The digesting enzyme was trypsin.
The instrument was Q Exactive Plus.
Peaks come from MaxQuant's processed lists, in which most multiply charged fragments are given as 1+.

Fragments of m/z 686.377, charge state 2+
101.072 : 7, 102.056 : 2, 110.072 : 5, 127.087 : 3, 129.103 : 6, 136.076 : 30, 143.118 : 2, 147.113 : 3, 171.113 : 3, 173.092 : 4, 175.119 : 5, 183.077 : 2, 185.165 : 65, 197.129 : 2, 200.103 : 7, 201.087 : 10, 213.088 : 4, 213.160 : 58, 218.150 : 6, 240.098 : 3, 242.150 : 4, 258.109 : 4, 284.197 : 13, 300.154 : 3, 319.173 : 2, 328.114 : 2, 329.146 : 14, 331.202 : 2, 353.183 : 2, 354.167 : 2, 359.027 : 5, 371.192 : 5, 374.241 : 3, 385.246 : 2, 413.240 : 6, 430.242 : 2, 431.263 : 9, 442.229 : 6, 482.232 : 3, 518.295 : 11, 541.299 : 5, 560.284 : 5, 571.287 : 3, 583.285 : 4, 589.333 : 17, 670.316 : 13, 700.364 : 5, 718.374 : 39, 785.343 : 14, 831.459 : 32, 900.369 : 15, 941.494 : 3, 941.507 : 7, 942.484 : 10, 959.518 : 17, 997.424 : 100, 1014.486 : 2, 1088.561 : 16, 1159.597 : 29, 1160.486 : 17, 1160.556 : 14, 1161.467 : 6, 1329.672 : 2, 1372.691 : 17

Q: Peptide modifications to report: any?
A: No.

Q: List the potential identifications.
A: {"LVAEQIEASGGVAK": "99%"}

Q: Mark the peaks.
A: 147.113 is y1 +K, 218.150 is y2 +A, 374.241 is y4 +GV, 431.263 is y5 +G, 518.295 is y6 +S, 589.333 is y7 +A, 718.374 is y8 +E, 831.459 is y9 +I, 959.518 is y10 +Q, 1088.561 is y11 +E, 1159.597 is y12 +A, 213.160 is b2 +LV, 284.197 is b3 +A, 413.240 is b4 +E, 541.299 is b5 +Q, 941.494 is b9, 129.103 is y1-H2O, 700.364 is y8-H2O, 941.507 is y10-H2O, 942.484 is y10-NH3, 185.165 is a2, 385.246 is a4, 143.118 is int. VA-CO, 171.113 is int. VA, 173.092 is int. AE-CO, 183.077 is int. AE-H2O, 201.087 is int. AE, 240.098 is int. EQ-H2O, 242.150 is int. QI, 258.109 is int. EQ, 300.154 is int. VAE, 329.146 is int. AEQ, 353.183 is int. EQI-H2O, 371.192 is int. EQI, 442.229 is int. AEQI, 101.072 is immonium Q, 102.056 is immonium E

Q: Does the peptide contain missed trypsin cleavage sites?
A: No site was missed.